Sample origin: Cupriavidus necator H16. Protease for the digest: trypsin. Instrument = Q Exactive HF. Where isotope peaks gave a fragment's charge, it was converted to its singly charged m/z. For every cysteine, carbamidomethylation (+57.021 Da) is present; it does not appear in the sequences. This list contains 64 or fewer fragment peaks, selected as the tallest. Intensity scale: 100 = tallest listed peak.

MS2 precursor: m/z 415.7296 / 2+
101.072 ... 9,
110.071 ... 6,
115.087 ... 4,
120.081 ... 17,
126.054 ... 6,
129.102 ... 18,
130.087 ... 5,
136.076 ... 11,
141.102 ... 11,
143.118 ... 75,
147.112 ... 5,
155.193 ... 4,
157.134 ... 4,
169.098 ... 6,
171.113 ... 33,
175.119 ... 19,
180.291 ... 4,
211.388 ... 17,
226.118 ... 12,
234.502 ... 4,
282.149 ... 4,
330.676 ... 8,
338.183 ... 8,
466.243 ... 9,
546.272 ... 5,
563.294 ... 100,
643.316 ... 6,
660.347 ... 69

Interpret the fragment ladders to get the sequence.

Neutral precursor mass: 829.445 Da, from m/z 415.7296 at charge 2+.

y series, C-terminal residue first, counted from water plus a proton (19.018):
y1 175.119: +156.101 = R
y2 338.183: +163.064 = Y
y3 466.243: +128.060 = Q
y4 563.294: +97.051 = P
y5 660.347: +97.053 = P
Final y -> MH+: 170.10 = tentatively A + V, or G + L/I, order unknown

The steps fix <gap 170.10>PPQYR, where a mass stands for residues that they leave open.

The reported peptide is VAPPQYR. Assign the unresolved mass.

170.10 Da is VA, whose residues add up to 170.106.
Calculated mass 829.445 Da; observed 829.445 Da.

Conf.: confident
Ion assignments:
175.12  y1
338.18  y2
466.24  y3
563.29  y4
282.15  y4^2+
660.35  y5
330.68  y5^2+
171.11  b2
546.27  y4-NH3
643.32  y5-NH3
143.12  a2
141.10  AP-CO internal
169.10  AP internal
226.12  PQ internal
101.07  Q immonium
136.08  Y immonium